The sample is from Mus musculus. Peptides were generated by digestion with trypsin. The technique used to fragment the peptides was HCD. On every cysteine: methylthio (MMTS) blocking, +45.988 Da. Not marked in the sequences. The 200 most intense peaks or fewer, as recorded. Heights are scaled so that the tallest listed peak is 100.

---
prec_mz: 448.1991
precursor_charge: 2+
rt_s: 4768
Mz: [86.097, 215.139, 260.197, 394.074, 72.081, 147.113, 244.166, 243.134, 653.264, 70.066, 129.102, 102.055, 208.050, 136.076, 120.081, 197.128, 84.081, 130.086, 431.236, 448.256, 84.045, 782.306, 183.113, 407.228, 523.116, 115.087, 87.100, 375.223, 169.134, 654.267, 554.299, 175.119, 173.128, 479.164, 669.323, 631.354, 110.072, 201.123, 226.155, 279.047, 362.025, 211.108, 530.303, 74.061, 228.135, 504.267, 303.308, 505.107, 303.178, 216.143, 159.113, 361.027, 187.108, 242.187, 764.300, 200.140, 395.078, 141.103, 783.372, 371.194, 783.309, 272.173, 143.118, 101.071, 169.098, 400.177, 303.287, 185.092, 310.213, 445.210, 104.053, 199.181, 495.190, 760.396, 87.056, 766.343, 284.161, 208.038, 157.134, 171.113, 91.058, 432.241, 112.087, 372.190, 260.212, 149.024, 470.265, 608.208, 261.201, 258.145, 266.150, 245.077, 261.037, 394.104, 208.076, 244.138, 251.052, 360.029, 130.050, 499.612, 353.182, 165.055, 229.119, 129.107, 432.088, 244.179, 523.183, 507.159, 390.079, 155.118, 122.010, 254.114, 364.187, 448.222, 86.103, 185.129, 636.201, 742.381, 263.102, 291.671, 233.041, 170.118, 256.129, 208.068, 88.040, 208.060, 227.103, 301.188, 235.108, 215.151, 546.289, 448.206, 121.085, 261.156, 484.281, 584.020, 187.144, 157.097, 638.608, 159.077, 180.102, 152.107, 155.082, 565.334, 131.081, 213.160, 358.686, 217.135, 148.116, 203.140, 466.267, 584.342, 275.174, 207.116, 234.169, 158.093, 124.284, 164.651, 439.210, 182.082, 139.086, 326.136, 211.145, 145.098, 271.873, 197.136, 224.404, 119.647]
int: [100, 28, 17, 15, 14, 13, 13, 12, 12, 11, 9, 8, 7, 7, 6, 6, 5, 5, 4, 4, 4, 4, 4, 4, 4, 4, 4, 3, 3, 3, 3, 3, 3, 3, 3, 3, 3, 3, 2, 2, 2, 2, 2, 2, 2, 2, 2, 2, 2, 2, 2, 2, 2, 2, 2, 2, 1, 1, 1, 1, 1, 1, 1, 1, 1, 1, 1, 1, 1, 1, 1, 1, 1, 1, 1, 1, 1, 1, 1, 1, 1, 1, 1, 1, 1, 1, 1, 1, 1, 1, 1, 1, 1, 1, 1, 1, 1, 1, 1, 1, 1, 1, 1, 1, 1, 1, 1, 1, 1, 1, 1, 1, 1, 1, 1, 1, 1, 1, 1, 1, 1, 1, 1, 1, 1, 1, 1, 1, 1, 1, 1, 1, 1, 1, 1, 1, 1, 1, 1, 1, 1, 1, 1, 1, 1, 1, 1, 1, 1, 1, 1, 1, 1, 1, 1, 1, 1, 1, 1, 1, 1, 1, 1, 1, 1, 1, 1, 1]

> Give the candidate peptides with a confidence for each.
LECEDIK [99%]

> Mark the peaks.
84.045  Imm-E-H2O
84.081  Imm-K-NH3
86.097  Imm-L/I
87.100  Imm-L/I iso1
88.040  Imm-D
102.055  Imm-E
129.102  y1-H2O
130.086  y1-NH3
147.113  y1
148.116  y1 iso1
201.123  int DI-CO
215.139  a2
216.143  a2 iso1
229.119  int DI
242.187  y2-H2O
243.134  b2
244.138  b2 iso1
245.077  int ED
251.052  int EC-CO
260.197  y2
261.037  int EC-H2O
279.047  int EC
375.223  y3
394.074  int CED
395.078  int CED iso1
504.267  y4
507.159  int CEDI
523.116  int ECED
608.208  a5
636.201  b5
653.264  y5
654.267  y5 iso1
764.300  y6-H2O
782.306  y6
783.309  y6 iso1
Likely interfering peptide: VSSPVLETVQQR (3+, m/z 448.25): y1 175.119, b2 187.108, y2 303.178, b4 371.194, y3 431.236, y4 530.303, y5 631.354, y6 760.396